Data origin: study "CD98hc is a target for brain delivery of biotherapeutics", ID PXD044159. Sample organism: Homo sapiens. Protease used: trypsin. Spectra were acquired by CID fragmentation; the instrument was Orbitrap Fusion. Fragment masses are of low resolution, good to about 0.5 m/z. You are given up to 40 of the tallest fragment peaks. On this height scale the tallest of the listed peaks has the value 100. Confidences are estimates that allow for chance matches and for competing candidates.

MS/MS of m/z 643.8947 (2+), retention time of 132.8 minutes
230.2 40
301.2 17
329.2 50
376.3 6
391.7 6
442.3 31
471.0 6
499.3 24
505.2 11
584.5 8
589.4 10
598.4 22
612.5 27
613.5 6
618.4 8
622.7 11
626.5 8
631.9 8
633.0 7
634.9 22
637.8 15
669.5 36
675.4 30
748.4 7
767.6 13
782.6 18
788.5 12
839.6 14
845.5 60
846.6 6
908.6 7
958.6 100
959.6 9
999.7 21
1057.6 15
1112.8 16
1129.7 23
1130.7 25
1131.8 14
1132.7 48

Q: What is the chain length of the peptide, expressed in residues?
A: The peptide is 10 residues long.

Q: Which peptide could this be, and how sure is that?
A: [+229.1629]-VLGLGLGC[+57.0215]LR
Conf.: almost certain

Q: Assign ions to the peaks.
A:
ion	m/z
a1	301.2
b1	329.2
b2	442.3
b3	499.3
y4	505.2
a4	584.5
b4	612.5
b4 isotope	613.5
y5	618.4
precursor-H2O(2+)	634.9
b5	669.5
y6	675.4
b6	782.6
y7	788.5
b7	839.6
y8	845.5
y8 isotope	846.6
y9	958.6
y9 isotope	959.6
b8	999.7
b9	1112.8

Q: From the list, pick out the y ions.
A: y4, y5, y6, y7, y8 and y9.

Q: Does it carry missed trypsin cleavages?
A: It has none.

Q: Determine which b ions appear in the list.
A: b1, b2, b3, b4, b5, b6, b7, b8 and b9.

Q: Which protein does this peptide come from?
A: Tudor-interacting repair regulator protein (NUDT16L1, Q9BRJ7), residues 81 to 90.